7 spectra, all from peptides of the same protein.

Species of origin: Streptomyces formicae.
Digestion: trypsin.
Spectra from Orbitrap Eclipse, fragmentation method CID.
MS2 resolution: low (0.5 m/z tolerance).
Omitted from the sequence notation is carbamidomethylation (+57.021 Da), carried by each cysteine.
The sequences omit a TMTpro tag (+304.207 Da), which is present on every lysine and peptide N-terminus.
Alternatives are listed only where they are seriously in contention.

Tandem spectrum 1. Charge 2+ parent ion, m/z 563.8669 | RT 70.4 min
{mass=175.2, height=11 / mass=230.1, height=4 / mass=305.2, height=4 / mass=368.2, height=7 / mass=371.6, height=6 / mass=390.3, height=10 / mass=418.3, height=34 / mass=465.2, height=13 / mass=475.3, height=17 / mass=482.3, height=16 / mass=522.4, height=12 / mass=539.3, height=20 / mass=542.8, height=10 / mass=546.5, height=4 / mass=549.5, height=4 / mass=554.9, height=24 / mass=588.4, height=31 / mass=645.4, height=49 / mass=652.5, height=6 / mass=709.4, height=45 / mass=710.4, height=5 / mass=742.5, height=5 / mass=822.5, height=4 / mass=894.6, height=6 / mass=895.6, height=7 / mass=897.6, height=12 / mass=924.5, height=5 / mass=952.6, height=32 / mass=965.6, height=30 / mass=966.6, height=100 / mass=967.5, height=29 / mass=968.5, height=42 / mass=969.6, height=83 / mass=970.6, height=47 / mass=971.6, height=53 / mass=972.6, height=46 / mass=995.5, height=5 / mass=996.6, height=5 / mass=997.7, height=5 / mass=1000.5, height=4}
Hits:
#1 LGIGPPIR, 0.99
What each peak is:
* 175.2 = y(1)
* 368.2 = y(3)-17
* 390.3 = a(1)
* 418.3 = b(1)
* 465.2 = y(4)-17
* 475.3 = b(2)
* 482.3 = y(4)
* 522.4 = y(5)-17
* 539.3 = y(5)
* 554.9 = precursor-18^2+
* 588.4 = b(3)
* 645.4 = b(4)
* 652.5 = y(6)
* 709.4 = y(7)
* 710.4 = y(7) iso1
* 742.5 = b(5)
* 822.5 = b(6)-17
* 952.6 = b(7)

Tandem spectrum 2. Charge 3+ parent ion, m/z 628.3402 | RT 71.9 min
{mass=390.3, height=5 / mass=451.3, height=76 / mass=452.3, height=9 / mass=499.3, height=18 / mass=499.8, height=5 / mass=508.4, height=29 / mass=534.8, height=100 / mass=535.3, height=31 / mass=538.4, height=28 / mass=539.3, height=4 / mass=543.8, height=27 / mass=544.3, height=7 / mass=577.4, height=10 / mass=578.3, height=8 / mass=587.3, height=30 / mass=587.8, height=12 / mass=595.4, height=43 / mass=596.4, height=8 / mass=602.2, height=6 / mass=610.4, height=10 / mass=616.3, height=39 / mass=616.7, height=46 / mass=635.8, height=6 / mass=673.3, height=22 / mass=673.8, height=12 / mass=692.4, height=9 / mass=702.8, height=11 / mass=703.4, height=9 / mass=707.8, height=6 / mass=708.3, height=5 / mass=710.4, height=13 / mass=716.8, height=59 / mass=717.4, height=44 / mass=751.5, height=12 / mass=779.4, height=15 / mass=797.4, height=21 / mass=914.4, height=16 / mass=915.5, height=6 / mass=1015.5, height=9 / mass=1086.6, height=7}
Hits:
#1 FGLEYTASDGSK, 0.99
What each peak is:
* 451.3 = y(1)
* 499.3 = b(6)-18^2+
* 508.4 = b(6)^2+
* 534.8 = b(7)-18^2+
* 538.4 = y(2)
* 539.3 = y(2) iso1
* 543.8 = b(7)^2+
* 577.4 = y(3)-18
* 587.3 = b(8)^2+
* 595.4 = y(3)
* 596.4 = y(3) iso1
* 635.8 = b(9)-18^2+
* 673.3 = b(10)^2+
* 692.4 = y(4)-18
* 710.4 = y(4)
* 716.8 = b(11)^2+ or y(11)^2+
* 751.5 = b(4)
* 779.4 = y(5)-18
* 797.4 = y(5)
* 914.4 = b(5)
* 915.5 = b(5) iso1
* 1015.5 = b(6)
* 1086.6 = b(7)

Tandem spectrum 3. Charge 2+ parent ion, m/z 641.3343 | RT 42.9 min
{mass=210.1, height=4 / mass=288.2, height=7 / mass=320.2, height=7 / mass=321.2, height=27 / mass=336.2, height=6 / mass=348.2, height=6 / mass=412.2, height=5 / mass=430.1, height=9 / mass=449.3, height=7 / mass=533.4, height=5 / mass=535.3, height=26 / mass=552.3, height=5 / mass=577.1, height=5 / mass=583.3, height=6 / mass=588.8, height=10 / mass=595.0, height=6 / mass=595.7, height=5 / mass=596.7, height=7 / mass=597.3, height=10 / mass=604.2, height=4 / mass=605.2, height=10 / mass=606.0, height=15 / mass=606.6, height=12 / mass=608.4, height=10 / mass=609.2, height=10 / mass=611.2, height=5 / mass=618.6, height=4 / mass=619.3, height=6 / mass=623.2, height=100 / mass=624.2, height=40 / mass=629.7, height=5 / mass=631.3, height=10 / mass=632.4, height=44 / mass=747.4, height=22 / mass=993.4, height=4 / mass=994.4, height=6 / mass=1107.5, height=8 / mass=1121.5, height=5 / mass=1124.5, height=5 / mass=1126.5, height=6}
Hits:
#1 VEVDASSDR, 0.99
What each peak is:
* 533.4 = b(2)
* 535.3 = y(5)
* 604.2 = a(3)
* 747.4 = b(4)
* 1107.5 = b(8)

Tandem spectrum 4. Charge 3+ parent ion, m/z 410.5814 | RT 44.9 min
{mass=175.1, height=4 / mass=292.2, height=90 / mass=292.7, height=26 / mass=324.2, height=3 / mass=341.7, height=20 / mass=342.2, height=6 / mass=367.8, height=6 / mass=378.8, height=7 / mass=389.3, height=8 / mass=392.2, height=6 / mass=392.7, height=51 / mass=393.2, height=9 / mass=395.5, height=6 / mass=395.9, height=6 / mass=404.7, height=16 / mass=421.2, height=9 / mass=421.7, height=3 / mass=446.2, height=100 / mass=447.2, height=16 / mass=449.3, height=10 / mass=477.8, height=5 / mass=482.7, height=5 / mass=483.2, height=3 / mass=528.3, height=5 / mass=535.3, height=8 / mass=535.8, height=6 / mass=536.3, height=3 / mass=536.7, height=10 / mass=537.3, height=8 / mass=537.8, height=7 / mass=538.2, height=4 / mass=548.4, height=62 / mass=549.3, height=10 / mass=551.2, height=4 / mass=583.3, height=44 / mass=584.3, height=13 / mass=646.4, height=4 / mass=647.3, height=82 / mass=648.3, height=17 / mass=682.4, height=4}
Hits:
#1 SGVVHGLTR, 0.99
What each peak is:
* 175.1 = y(1)
* 292.2 = y(5)^2+
* 324.2 = b(4)^2+
* 341.7 = y(6)^2+
* 389.3 = y(3)
* 392.2 = b(1)
* 392.7 = b(5)^2+
* 404.7 = precursor-18^3+
* 421.2 = a(2) or b(6)^2+
* 446.2 = y(4)
* 447.2 = y(4) iso1
* 449.3 = b(2)
* 477.8 = b(7)^2+
* 528.3 = b(8)^2+
* 548.4 = b(3)
* 549.3 = b(3) iso1
* 583.3 = y(5)
* 584.3 = y(5) iso1
* 647.3 = b(4)
* 648.3 = b(4) iso1
* 682.4 = y(6)

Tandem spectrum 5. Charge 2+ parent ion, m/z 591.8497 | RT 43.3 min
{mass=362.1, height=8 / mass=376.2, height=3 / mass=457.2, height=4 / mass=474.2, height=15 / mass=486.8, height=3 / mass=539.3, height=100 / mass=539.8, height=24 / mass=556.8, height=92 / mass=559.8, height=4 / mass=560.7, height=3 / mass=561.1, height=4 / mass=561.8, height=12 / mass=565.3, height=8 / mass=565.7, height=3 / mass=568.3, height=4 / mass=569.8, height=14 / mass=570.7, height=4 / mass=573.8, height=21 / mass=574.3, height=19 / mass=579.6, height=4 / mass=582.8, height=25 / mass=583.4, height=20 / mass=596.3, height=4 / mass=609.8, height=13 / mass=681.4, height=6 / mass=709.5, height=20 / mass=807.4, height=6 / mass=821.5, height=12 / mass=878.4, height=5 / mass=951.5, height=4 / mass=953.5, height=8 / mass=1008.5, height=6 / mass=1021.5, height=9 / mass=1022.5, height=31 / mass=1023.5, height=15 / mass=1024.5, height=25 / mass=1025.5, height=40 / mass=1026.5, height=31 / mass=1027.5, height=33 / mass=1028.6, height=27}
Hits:
#1 GPHLPTTR, 0.99
What each peak is:
* 362.1 = b(1)
* 457.2 = y(4)-17
* 474.2 = y(4)
* 568.3 = a(3)
* 582.8 = precursor-18^2+
* 596.3 = b(3)
* 681.4 = a(4)
* 709.5 = b(4)
* 821.5 = y(7)
* 1008.5 = b(7)

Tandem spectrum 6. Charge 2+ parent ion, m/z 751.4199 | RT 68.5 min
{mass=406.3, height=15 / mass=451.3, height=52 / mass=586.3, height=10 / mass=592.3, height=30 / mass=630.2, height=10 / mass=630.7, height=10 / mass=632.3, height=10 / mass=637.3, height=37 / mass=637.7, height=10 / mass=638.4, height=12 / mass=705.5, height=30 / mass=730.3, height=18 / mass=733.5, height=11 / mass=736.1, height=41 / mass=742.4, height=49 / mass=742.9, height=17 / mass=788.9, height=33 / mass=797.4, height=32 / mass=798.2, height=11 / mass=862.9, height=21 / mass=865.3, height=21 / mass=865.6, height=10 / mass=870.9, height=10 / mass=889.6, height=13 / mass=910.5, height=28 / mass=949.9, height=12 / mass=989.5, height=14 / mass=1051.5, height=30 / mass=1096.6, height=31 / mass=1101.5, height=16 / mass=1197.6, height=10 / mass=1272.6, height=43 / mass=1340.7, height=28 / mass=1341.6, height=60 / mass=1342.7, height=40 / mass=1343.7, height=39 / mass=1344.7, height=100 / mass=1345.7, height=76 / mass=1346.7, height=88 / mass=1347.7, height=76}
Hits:
#1 TGELCWK, 0.99
What each peak is:
* 406.3 = b(1)
* 451.3 = y(1)
* 592.3 = b(3)
* 637.3 = y(2)
* 705.5 = b(4)
* 742.4 = precursor-18^2+
* 797.4 = y(3)
* 798.2 = y(3) iso1
* 865.3 = b(5)
* 910.5 = y(4)
* 1051.5 = b(6)
* 1096.6 = y(6)

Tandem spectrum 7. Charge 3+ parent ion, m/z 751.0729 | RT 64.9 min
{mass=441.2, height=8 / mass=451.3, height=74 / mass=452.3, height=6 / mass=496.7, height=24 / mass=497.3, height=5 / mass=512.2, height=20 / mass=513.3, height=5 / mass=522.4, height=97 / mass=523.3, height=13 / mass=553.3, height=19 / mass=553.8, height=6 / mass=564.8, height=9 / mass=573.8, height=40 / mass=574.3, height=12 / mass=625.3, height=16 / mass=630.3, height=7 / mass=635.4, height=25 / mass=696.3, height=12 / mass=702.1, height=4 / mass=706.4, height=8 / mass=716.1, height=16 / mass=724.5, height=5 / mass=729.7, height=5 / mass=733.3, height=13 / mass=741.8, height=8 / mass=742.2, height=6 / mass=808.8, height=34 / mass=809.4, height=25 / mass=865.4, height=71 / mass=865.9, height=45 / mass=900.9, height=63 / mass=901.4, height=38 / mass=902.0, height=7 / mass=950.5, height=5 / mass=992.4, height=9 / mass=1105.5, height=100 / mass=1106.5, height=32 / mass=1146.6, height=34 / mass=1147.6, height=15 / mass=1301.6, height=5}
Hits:
#1 DGSQENGIPVDEAIAK, 0.99
What each peak is:
* 451.3 = y(1)
* 452.3 = y(1) iso1
* 496.7 = b(7)^2+
* 522.4 = y(2)
* 523.3 = y(2) iso1
* 553.3 = b(8)^2+
* 564.8 = y(8)-18^2+
* 573.8 = y(8)^2+
* 630.3 = y(9)^2+
* 635.4 = y(3)
* 706.4 = y(4)
* 716.1 = y(11)^2+
* 808.8 = b(13)^2+
* 865.4 = b(14)^2+
* 900.9 = b(15)^2+
* 950.5 = y(6)
* 992.4 = b(7)
* 1105.5 = b(8)
* 1106.5 = b(8) iso1
* 1146.6 = y(8)
* 1147.6 = y(8) iso1
* 1301.6 = b(10)

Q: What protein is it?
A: Threonine--tRNA ligase (thrS, A0A291Q4A5).

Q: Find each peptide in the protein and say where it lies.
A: LGIGPPIR (92-99), TGELCWK (190-196), GPHLPTTR (201-208), SGVVHGLTR (386-394), FGLEYTASDGSK (515-526), VEVDASSDR (591-599), DGSQENGIPVDEAIAK (634-649).

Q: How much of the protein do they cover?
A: Of the 660 residues in the protein, the peptides cover 69, or 10%.